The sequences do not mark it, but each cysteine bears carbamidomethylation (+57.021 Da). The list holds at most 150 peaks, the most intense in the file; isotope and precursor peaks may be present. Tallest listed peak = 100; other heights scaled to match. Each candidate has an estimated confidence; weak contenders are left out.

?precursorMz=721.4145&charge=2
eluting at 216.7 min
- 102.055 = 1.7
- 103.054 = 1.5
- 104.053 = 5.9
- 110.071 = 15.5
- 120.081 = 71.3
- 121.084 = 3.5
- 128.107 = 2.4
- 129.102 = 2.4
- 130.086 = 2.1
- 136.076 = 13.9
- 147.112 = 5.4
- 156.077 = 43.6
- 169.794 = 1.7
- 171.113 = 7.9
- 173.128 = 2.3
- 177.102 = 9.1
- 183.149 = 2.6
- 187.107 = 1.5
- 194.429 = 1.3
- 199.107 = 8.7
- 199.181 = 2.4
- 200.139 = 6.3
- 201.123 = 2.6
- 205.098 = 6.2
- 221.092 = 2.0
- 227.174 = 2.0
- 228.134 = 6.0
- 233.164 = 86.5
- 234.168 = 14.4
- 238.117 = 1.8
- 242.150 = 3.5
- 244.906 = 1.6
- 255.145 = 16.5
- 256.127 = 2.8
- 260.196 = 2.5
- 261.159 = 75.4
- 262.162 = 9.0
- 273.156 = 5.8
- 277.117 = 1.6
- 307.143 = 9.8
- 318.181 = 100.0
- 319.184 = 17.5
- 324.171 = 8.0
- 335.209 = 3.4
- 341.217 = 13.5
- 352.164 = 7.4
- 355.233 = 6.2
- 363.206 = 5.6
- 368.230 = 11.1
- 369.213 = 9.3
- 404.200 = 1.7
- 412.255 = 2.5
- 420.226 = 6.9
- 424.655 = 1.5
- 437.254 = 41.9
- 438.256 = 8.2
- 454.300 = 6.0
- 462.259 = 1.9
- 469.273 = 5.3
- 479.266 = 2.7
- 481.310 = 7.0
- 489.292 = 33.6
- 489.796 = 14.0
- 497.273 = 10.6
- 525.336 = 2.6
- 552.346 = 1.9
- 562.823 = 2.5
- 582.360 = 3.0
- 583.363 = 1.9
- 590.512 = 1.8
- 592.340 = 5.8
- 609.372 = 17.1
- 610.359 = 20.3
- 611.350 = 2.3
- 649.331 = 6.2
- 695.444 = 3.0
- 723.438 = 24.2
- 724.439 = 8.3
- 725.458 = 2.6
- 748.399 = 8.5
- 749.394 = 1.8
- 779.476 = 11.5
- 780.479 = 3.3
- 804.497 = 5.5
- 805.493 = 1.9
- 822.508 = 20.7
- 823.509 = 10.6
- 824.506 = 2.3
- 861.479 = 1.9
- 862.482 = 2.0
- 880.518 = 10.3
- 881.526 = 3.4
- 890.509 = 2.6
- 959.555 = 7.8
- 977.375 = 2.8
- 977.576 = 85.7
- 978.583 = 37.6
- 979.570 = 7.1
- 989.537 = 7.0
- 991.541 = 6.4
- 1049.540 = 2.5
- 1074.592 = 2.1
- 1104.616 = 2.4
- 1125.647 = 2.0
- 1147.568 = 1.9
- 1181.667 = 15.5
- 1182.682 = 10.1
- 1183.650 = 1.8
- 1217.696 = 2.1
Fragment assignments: 156.08 y1, 255.15 y2, 368.23 y3, 481.31 y4, 552.35 y5, 609.37 y6, 779.48 y8, 880.52 y9, 977.58 y10, 489.29 y10++, 562.82 y11++, 1181.67 y12, 261.16 b2, 318.18 b3, 1074.59 b11, 233.16 a2, 171.11 GL internal, 177.10 FG-CO internal, 199.11 PT internal, 199.18 LL-CO internal, 205.10 FG internal, 227.17 LL internal, 228.13 GLG internal, 238.12 PTG-H2O internal, 242.15 LGA internal, 256.13 PTG internal, 352.16 FGF internal, 355.23 LGAL internal, 369.21 PTGL internal, 497.27 PTGLGA internal, 110.07 imm H, 120.08 imm F, 121.08 imm F iso1, 234.17 a2 iso1, 262.16 b2 iso1, 319.18 b3 iso1, 489.80 y10++ iso1, 780.48 y8 iso1, 881.53 y9 iso1, 978.58 y10 iso1
Best match: IFGFPTGLGALLVH, confident
Molecular formula: C71H108N16O16; Bond coverage: 11 of 13; Protein match: Molybdenum cofactor sulfurase (MOCOS, Q96EN8); Location: 265-278; Organism: Homo sapiens; Neutral mass: 1440.814 Da; Order taken from the database: I1-F2, G7-L8
Probably mixed in: MSSELFTLTYGALVTQLCK (3+), giving 147.11 y1, 307.14 y2, 420.23 y3, 649.33 y5, 748.40 y6, 861.48 y7, 989.54 y9

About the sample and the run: Sample origin: Homo sapiens. Fragmentation was carried out by HCD.